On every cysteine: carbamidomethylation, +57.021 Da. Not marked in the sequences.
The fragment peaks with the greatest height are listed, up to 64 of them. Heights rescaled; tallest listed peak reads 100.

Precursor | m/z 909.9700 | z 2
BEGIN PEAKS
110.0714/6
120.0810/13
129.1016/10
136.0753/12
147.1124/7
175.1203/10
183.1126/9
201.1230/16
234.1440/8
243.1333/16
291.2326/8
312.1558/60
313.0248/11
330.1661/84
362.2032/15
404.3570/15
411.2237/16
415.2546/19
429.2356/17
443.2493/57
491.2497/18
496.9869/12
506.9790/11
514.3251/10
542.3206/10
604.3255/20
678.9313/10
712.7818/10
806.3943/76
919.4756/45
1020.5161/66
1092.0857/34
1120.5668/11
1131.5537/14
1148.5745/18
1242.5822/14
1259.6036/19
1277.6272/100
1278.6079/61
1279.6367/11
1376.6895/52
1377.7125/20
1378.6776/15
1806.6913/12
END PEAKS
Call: LSELVEQTLSDLEQSK
Conf.: 0.99
Modifications: none | Monoisotopic mass: 1817.9258 Da | Precursor mass error: -0.2 ppm | Share of listed intensity explained: 71% | Backbone bonds with an ion: 13 of 15 | Organism: Homo sapiens | Neutral mass: 1817.925 Da
Labelled peaks:
BEGIN PEAKS
110.0714/6 "?"
120.0810/13 "?"
129.1016/10 "y1-H2O"
136.0753/12 "?"
147.1124/7 "y1"
175.1203/10 "?"
183.1126/9 "b2-H2O"
201.1230/16 "b2"
234.1440/8 "y2"
243.1333/16 "int. EL"
291.2326/8 "?"
312.1558/60 "b3-H2O"
313.0248/11 "?"
330.1661/84 "b3"
362.2032/15 "y3"
404.3570/15 "?"
411.2237/16 "?"
415.2546/19 "a4"
429.2356/17 "int. SELV"
443.2493/57 "b4"
491.2497/18 "y4"
496.9869/12 "?"
506.9790/11 "?"
514.3251/10 "a5"
542.3206/10 "b5"
604.3255/20 "y5"
678.9313/10 "?"
712.7818/10 "?"
806.3943/76 "y7"
919.4756/45 "y8"
1020.5161/66 "y9"
1092.0857/34 "?"
1120.5668/11 "?"
1131.5537/14 "y10-NH3"
1148.5745/18 "y10"
1242.5822/14 "?"
1259.6036/19 "y11-H2O"
1277.6272/100 "y11"
1278.6079/61 "?"
1279.6367/11 "?"
1376.6895/52 "y12"
1377.7125/20 "?"
1378.6776/15 "?"
1806.6913/12 "?"
END PEAKS

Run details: Material from Homo sapiens was analysed. Method used for fragmentation: HCD.